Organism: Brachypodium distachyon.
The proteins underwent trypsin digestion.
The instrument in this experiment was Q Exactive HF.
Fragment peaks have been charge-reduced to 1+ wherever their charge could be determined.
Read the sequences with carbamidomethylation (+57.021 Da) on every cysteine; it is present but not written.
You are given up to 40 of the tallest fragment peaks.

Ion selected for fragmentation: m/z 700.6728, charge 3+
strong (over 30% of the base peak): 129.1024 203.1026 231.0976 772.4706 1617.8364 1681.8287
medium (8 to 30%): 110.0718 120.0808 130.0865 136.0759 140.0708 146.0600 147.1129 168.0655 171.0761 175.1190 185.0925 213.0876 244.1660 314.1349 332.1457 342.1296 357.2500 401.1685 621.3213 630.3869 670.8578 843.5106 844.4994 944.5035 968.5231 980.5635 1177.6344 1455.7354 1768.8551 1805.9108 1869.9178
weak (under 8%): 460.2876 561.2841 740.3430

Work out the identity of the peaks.
175.12: y1 | 460.29: y4 | 630.39: y6 | 772.47: y8 | 843.51: y9 | 980.56: y10 | 621.32: y13^2 | 670.86: y14^2 | 1455.74: y15 | 1681.83: y17 | 1768.86: y18 | 1869.92: y19 | 231.10: b2 | 332.15: b3 | 1617.84: y17-64 | 1805.91: y19-64 | 213.09: b2-18 | 314.13: b3-18 | 401.17: b4-18 | 203.10: a2 | 185.09: internal SP | 342.13: internal PED | 110.07: imm(H)

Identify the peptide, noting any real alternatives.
{"TETSPEDVGGM[+15.9949]HAAAGILTAR": "confident"}

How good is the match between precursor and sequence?
Theoretical m/z = 700.6724, thus error = +0.6 ppm.

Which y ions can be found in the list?
y1, y4, y6, y8, y9, y10, y13, y14, y15, y17, y18 and y19.